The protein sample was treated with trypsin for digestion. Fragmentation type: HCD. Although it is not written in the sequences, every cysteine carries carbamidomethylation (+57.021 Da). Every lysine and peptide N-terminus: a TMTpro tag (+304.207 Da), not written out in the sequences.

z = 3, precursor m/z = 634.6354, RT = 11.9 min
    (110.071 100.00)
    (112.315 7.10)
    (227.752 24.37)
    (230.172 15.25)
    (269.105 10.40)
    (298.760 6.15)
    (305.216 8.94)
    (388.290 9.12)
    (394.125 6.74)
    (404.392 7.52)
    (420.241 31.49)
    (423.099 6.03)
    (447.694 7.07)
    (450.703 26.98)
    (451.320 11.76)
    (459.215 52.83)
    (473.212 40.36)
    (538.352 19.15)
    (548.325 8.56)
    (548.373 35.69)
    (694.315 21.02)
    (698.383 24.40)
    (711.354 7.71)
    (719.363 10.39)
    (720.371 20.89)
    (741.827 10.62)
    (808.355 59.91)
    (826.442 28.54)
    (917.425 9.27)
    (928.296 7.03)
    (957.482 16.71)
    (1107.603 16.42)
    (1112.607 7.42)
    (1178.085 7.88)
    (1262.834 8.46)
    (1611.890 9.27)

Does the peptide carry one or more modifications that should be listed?
Yes, the peptide is modified: deamidation on N1.

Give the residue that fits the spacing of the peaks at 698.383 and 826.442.
Peak-to-peak difference 128.059; matches glutamine (Q), residue mass 128.059.

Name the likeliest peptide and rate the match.
1) N(+0.98)GGCNHMQCSK: 99%

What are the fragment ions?
110.071 is imm. H, 808.355 is b5, 473.212 is b6 2+, 420.241 is b1, 826.442 is y4, 698.383 is y3, 694.315 is b4, 538.352 is y2, 957.482 is y5, 451.320 is y1, 741.827 is y10 2+, 269.105 is HM internal, 305.216 is cleaved tag

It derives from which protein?
E3 ubiquitin-protein ligase ARIH2 (ARIH2, O95376), residues 307 to 317.

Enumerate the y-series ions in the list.
y1, y2, y3, y4, y5 and y10.

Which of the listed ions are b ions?
b1, b4, b5 and b6.